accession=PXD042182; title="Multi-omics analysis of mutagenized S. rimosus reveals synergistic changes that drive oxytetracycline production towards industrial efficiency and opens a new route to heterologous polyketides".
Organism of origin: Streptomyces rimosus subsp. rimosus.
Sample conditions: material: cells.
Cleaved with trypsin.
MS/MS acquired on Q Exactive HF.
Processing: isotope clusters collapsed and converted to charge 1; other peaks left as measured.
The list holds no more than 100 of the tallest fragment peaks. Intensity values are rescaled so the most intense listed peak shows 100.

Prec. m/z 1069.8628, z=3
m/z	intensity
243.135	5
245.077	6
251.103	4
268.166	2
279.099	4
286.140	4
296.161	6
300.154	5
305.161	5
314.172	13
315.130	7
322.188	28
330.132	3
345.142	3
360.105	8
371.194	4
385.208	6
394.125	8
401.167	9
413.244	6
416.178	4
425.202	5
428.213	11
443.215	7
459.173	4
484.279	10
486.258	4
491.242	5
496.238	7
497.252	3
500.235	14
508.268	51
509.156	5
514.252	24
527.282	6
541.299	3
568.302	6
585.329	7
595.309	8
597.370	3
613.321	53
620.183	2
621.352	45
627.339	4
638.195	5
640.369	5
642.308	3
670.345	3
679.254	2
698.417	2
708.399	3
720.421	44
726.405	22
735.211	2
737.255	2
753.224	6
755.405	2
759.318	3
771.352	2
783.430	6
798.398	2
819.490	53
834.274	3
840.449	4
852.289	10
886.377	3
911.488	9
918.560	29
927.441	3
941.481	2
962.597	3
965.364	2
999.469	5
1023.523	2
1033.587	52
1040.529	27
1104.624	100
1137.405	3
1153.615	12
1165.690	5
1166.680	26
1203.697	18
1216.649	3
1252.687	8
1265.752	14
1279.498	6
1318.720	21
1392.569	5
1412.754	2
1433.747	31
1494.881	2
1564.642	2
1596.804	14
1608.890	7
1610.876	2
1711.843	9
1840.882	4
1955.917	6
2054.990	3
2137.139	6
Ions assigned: [(243.135, "int. IE"), (245.077, "int. DE"), (251.103, "int. DY-CO"), (279.099, "int. DY"), (286.140, "int. DVA"), (296.161, "b3-H2O"), (300.154, "int. EAV"), (305.161, "y2-NH3"), (314.172, "b3"), (315.130, "int. GQE"), (322.188, "y2"), (330.132, "int. DDV"), (360.105, "int. DED"), (371.194, "int. QEI"), (385.208, "int. AIEA"), (394.125, "int. DYD"), (401.167, "int. DDVA"), (413.244, "int. IEAV"), (425.202, "b4-H2O"), (428.213, "int. IGQE"), (443.215, "b4"), (459.173, "int. VDED"), (486.258, "a5"), (491.242, "y3-NH3"), (496.238, "b5-H2O"), (508.268, "y3"), (509.156, "int. DYDD"), (514.252, "b5"), (585.329, "a6"), (595.309, "b6-H2O"), (613.321, "b6"), (621.352, "y4"), (708.399, "b7-H2O"), (720.421, "y5"), (726.405, "b7"), (783.430, "b8"), (819.490, "y6"), (911.488, "b9"), (918.560, "y7"), (1033.587, "y8"), (1040.529, "b10"), (1104.624, "y9"), (1153.615, "b11"), (1203.697, "y10"), (1252.687, "b12"), (1318.720, "y11"), (1433.747, "y12"), (1596.804, "y13"), (1711.843, "y14"), (1840.882, "y15"), (1955.917, "y16"), (2054.990, "y17")]
ID: EAIEAVIGQEIVDEDYDDVADVVVLWFR (99%)
Modifications: none
Formula: C145H219N33O49
Precursor mass error: +0.2 ppm
Source protein: DUF3052 domain-containing protein (SRIMR7_28270, A0ABY3Z6W5)
Residues: 41-68
Residues the ladder does not order: E1-I3, F27-R28